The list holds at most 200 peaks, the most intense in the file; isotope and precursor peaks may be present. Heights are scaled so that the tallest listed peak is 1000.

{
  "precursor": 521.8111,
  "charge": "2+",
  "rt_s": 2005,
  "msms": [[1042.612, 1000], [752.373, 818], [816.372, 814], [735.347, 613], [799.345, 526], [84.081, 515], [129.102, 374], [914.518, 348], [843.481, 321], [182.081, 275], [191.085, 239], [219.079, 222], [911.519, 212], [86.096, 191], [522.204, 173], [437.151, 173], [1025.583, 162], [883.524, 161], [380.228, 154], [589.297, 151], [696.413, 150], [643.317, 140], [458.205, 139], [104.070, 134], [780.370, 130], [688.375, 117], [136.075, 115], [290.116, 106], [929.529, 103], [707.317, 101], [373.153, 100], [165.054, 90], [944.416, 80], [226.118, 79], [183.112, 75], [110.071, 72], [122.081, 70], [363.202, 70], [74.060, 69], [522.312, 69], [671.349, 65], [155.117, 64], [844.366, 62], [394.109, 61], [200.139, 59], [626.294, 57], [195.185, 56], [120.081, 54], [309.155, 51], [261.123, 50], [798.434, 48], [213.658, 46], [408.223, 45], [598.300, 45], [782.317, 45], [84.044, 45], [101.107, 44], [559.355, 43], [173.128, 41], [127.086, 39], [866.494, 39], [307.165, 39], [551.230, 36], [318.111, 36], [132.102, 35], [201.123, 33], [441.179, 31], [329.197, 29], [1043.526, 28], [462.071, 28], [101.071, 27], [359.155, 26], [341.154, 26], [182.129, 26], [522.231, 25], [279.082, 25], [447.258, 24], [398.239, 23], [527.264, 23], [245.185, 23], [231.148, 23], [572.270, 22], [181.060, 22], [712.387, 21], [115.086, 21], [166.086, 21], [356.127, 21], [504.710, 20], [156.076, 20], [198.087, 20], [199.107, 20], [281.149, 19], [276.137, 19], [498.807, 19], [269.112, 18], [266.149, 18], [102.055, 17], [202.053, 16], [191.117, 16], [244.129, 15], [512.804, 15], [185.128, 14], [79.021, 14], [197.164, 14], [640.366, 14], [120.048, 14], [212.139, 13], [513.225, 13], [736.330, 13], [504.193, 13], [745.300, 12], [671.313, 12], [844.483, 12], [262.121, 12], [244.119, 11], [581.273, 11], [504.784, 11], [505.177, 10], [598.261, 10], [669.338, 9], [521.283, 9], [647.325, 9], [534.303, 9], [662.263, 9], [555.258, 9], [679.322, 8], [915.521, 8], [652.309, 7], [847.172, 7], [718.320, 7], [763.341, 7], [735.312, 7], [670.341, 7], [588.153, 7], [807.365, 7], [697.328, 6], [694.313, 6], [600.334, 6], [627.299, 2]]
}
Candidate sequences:
#1 KAFHRASLL [secure]
Formula: C48H79N15O11 | Monoisotopic mass: 1041.6083 Da | Precursor neutral mass: 1041.608 Da | Order not shown by the fragments: A6-S7
What each peak is: 132.102 -> y1; 245.185 -> y2; 559.355 -> y5; 696.413 -> y6; 843.481 -> y7; 914.518 -> y8; 200.139 -> b2; 640.366 -> b5; 798.434 -> b7; 911.519 -> b8; 182.129 -> b2-H2O; 183.112 -> b2-NH3; 329.197 -> b3-H2O; 447.258 -> b8-H2O(2+); 101.107 -> a1; 883.524 -> a8; 512.804 -> precursor-H2O(2+); 1042.612 -> precursor; 84.081 -> imm(K-NH3); 86.096 -> imm(L/I); 110.071 -> imm(H); 120.081 -> imm(F); 844.483 -> y7+i; 915.521 -> y8+i

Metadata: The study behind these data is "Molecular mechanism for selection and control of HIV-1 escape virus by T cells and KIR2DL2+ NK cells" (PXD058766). Species in the dataset: Homo sapiens and Human immunodeficiency virus 1. The workflow contained no protease digestion step. Acquisition instrument: Q Exactive HF.